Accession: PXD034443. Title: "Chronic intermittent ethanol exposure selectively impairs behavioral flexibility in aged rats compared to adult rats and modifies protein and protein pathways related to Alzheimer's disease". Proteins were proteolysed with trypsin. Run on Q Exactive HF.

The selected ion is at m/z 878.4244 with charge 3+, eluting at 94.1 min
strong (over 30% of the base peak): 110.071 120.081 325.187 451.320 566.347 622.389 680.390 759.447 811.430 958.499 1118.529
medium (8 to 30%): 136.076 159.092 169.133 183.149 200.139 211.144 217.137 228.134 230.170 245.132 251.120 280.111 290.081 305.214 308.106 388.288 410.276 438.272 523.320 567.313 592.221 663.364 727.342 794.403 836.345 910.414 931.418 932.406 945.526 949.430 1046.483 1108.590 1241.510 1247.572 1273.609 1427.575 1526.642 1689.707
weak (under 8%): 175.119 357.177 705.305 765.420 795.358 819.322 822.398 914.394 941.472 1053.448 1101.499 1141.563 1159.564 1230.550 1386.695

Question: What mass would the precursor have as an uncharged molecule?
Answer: 2632.251 Da, obtained as 3 × (m/z − 1.00728).

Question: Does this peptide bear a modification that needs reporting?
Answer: Yes, modified as follows: carbamidomethylation on C15 and a TMTpro tag on K20.

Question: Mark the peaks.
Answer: y1 +K[TMTpro] 451.32, y2 +D 566.35, y3 +N 680.39, y4 +M 811.43, y5 +F 958.50, y6 +C[Carbamidomethyl] 1118.53, y7 +E 1247.57, b2 +LM 245.13, b8 836.35, b9 +L 949.43, b10 +P 1046.48, b11 +L 1159.56, b12 +N 1273.61, b13 +I 1386.70, y3-NH3 663.36, y5-NH3 941.47, y6-NH3 1101.50, y7-NH3 1230.55, b8-NH3 819.32, b9-H2O 931.42, b9-NH3 932.41, b11-H2O 1141.56, a2 217.14, internal-LP-CO 183.15, internal-LN-CO 200.14, internal-LP 211.14, internal-LN 228.13, internal-C[Carbamidomethyl]F-CO 280.11, internal-EC[Carbamidomethyl] 290.08, internal-C[Carbamidomethyl]F 308.11, internal-PLN 325.19, internal-NIE 357.18, internal-LPLN 438.27, internal-PLNIE 567.31, internal-PLNIEC[Carbamidomethyl] 727.34, Imm-F 120.08, whole tag 305.21

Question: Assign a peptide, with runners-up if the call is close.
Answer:
1) LMSSNSTDLPLNIEC[Carbamidomethyl]FMNDK[TMTpro] 0.99

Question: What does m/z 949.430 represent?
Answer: Ion: b9. m/z: 949.430. Corresponds to the first 9 residues (LMSSNSTDL), charge 1+.

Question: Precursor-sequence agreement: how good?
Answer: The calculated m/z comes out at 878.4242, for an error of +0.2 ppm.

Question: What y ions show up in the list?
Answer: y1, y2, y3, y4, y5, y6 and y7.

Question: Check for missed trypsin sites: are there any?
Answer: No missed cleavages.